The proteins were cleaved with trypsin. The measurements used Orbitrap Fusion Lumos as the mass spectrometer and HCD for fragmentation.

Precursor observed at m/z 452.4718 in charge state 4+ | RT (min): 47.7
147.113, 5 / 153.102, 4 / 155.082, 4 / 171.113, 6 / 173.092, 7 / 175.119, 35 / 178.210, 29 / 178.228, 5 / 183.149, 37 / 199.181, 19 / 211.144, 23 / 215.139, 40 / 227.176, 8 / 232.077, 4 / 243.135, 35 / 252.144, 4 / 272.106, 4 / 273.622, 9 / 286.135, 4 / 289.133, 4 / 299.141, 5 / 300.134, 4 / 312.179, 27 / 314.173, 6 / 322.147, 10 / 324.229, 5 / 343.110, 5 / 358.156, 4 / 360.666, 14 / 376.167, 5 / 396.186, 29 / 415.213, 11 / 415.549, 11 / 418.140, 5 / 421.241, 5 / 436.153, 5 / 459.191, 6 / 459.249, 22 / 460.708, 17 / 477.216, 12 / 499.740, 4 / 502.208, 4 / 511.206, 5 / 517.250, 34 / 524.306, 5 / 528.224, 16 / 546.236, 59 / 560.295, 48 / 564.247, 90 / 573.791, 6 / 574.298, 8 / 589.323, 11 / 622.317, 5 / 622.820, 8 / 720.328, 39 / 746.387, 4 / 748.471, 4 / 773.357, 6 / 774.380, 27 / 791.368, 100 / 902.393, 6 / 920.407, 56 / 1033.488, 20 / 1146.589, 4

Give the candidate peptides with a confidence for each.
KC[+57.0215]STSPLLEAC[+57.0215]TFHR, probability 99%

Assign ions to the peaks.
y1: 175.12
internal PL-CO: 183.15
internal LL-CO: 199.18
internal PL: 211.14
internal LE-CO: 215.14
internal LL: 227.18
internal AC[+57.0215]: 232.08
internal LE: 243.14
b2-NH3: 272.11
b5-H2O++: 273.62
b2: 289.13
y2: 312.18
internal LEA: 314.17
b6-H2O++: 322.15
internal PLL: 324.23
b3-H2O: 358.16
y5++: 360.67
b3: 376.17
y6++: 396.19
y10+++: 415.21
y10+++ 13C: 415.55
internal C[+57.0215]STS: 436.15
y3: 459.25
y7++: 460.71
b4: 477.22
y8++: 517.25
internal PLLEA: 524.31
b5-H2O: 546.24
y4: 560.30
b5: 564.25
y9++: 573.79
y9++ 13C: 574.30
y10++: 622.32
y10++ 13C: 622.82
y5: 720.33
a7: 746.39
y6-H2O: 773.36
b7: 774.38
y6: 791.37
y7-H2O: 902.39
y7: 920.41
y8: 1033.49